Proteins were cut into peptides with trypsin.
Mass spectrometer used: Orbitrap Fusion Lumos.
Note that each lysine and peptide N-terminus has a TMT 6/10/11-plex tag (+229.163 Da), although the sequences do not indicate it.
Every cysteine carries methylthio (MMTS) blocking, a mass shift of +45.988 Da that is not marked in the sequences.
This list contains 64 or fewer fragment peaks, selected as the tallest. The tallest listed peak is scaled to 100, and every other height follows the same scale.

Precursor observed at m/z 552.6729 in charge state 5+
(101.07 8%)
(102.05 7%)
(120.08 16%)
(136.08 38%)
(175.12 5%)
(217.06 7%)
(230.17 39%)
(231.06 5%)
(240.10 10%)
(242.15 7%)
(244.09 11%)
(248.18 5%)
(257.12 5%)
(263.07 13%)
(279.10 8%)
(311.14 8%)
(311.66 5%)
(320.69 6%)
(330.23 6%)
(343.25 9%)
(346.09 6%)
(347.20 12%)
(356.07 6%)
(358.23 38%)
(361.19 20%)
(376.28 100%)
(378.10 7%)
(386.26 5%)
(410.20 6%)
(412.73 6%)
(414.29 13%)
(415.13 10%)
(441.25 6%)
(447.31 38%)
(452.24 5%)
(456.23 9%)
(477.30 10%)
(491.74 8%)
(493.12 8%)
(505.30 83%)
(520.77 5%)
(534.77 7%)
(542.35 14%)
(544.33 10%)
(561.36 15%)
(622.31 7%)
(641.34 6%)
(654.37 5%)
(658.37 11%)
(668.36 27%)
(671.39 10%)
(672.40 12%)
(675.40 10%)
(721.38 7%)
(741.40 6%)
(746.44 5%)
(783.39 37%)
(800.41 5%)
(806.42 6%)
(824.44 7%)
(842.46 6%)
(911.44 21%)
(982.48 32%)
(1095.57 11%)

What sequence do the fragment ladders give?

The precursor sits at m/z 552.6729 with charge 5+, so the neutral mass is 2758.328 Da.

y ions: C-terminus first, starting mass water plus a proton (19.018):
y1 376.28: +357.26 = K(+229.16)
y2 447.31: +71.03 = A
y3 561.36: +114.05 = N
y4 675.40: +114.04 = N
y5 746.44: +71.04 = A
From the last y ion to the intact peptide (MH+): 2012.90 = unidentified residues

The b-ion series, read from the N-terminus, with a start of 1.007 (one proton):
b1 358.23: +357.22 = Q with the terminal +229.16
b2 505.30: +147.07 = F
b3 668.36: +163.06 = Y
b4 783.39: +115.03 = D
b5 911.44: +128.05 = Q
b6 982.48: +71.04 = A
b7 1095.57: +113.09 = L/I

The complement of y 746.44 lies 918.33 from b 1095.57: unidentified residues

Result: QFYDQAL<gap 918.33>ANNAK, incomplete where a mass is shown. Mass does not tell L from I, so L stands for either.

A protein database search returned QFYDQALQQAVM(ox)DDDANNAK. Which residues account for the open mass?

QQAVM(ox)DDD weighs 918.339, for the gap of 918.33.
Peptide mass: 2758.327 Da (calculated).

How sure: 99%
Fragment ions:
101.07  imm(Q)
120.08  imm(F)
136.08  imm(Y)
230.17  tag ion
231.06  int(DD)
242.15  int(LQ)
244.09  int(DQ)
257.12  int(QQ)
263.07  int(M(ox)D)
279.10  int(YD)
330.23  a1+
346.09  int(DDD)
358.23  b1+
376.28  y1+
378.10  int(M(ox)DD)
441.25  int(QALQ)
447.31  y2+
477.30  a2+
493.12  int(M(ox)DDD)
505.30  b2+
544.33  y3-NH3+
561.36  y3+
658.37  y4-NH3+
668.36  b3+
675.40  y4+
746.44  y5+
783.39  b4+
911.44  b5+
982.48  b6+
1095.57  b7+